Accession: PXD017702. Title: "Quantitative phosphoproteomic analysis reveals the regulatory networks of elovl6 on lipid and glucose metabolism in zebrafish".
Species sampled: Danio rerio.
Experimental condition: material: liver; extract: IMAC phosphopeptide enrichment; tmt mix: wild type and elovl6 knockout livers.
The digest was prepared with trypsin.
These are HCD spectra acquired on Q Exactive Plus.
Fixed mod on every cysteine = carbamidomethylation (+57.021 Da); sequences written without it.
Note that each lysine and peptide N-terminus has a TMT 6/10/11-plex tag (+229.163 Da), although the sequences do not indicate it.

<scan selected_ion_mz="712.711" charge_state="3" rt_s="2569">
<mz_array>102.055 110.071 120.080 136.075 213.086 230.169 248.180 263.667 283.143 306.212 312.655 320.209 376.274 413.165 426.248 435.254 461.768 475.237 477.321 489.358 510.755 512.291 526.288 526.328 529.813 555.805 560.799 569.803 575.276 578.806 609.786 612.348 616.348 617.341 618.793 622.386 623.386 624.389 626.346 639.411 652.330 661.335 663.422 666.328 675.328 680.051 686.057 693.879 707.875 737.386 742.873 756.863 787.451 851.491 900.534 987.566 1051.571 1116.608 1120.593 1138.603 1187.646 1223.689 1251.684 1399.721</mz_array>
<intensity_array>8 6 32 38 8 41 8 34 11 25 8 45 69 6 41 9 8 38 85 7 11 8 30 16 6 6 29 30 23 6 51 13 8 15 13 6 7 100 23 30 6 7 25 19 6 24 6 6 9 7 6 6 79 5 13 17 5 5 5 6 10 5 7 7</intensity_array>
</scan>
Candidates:
1. RAS[+79.9663]LPDAESLYFTK, probability 0.99
Theoretical neutral mass: 2135.1070 Da
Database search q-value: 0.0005
Source protein: Rho GTPase-activating protein 4a isoform X1 (arhgap4a, A0AC58IJ59)
Position in protein: 400-413
Measured neutral mass: 2135.111 Da
Annotated peaks: 102.06 is E immonium, 120.08 is F immonium, 136.08 is Y immonium, 213.09 is internal PD, 230.17 is tag ion, 263.67 is b3-H3PO4^2+, 312.66 is b3^2+, 320.21 is b4-H3PO4^2+, 376.27 is y1, 413.17 is internal PDAE, 426.25 is b6-H3PO4^2+, 461.77 is b7-H3PO4^2+, 475.24 is b6^2+, 477.32 is y2, 510.76 is b7^2+, 526.29 is b8-H3PO4^2+, 526.33 is b3-H3PO4, 569.80 is b9-H3PO4^2+, 575.28 is b8^2+, 609.79 is b9-H2O^2+, 618.79 is b9^2+, 624.39 is y3, 626.35 is b10-H3PO4^2+, 639.41 is b4-H3PO4, 666.33 is b10-H2O^2+, 675.33 is b10^2+, 680.05 is parent-H3PO4^3+, 707.88 is b11-H3PO4^2+, 737.39 is b4, 756.86 is b11^2+, 787.45 is y4, 851.49 is b6-H3PO4, 900.53 is y5, 987.57 is y6, 1051.57 is b8-H3PO4, 1116.61 is y7, 1138.60 is b9-H3PO4, 1187.65 is y8, 1251.68 is b10-H3PO4, 1399.72 is y10